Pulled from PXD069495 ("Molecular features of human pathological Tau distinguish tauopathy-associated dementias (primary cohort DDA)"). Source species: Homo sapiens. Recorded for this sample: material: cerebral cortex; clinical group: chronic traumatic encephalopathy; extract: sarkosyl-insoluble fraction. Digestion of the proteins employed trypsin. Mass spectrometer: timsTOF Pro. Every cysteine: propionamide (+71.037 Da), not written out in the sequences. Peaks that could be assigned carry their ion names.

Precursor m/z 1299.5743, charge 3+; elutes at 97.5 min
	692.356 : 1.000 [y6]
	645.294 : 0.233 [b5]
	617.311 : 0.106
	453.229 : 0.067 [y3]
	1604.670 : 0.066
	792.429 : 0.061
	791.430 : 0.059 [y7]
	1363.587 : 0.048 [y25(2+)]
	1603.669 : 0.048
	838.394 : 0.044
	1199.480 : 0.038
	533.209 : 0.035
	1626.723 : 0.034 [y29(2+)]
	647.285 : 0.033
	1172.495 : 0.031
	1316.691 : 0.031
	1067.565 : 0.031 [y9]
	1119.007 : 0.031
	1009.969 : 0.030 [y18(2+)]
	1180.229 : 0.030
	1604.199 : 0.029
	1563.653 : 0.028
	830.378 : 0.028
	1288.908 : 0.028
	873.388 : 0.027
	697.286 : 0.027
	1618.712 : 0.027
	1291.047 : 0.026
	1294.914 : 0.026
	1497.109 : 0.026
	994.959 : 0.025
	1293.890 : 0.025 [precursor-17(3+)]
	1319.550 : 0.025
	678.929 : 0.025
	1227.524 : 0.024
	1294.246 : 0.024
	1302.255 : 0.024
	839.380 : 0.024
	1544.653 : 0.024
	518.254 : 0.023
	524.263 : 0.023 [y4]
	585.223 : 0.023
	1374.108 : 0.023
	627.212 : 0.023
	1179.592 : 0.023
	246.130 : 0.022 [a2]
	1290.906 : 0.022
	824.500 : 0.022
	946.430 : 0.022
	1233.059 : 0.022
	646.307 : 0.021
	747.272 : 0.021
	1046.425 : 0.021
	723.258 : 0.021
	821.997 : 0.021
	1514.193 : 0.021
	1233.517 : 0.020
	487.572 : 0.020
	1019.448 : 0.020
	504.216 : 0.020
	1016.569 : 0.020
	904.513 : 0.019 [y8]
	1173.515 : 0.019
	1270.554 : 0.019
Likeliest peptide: CVEELPEWNFDGSSTLQSEGSNSDM(+15.99)YLVPAAMFR - probable, 90%
Modifications: oxidation on M25 | Formula: C168H250N42O59S3 | Precursor mass error: -0.1 ppm | Share of listed intensity explained: 52% | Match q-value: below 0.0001 | Protein's organism: Homo sapiens | Observed mass: 3895.701 Da | Stretches of unproven order: C1-L5, P6-N9, F10-L16, Q17-M25, P29-A30, M32-R34